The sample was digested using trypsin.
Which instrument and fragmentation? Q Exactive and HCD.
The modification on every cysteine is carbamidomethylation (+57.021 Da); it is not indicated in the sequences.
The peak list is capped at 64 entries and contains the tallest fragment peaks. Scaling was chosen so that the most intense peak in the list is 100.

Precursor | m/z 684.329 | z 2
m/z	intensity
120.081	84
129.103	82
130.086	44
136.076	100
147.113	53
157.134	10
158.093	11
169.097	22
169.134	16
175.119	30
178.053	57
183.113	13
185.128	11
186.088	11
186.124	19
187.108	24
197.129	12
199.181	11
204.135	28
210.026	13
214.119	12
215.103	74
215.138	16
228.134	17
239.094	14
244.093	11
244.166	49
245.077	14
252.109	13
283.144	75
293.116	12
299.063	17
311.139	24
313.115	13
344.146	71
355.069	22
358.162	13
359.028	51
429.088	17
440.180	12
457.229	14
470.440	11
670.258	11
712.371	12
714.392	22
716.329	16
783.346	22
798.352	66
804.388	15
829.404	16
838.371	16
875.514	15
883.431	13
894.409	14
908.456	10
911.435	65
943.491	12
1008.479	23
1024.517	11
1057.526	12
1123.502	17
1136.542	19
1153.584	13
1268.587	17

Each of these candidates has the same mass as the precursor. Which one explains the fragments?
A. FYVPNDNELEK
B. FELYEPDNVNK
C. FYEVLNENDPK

Option: C; peptide: FYEVLNENDPK.

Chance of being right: 0.98
Assigned peaks: 147.113 = y1 +K | 244.166 = y2 +P | 716.329 = y6 | 829.404 = y7 +L | 1057.526 = y9 +EV | 311.139 = b2 +FY | 440.180 = b3 +E | 129.103 = y1-18 | 130.086 = y1-17 | 911.435 = y8-17 | 283.144 = a2 | 120.081 = imm(F) | 136.076 = imm(Y)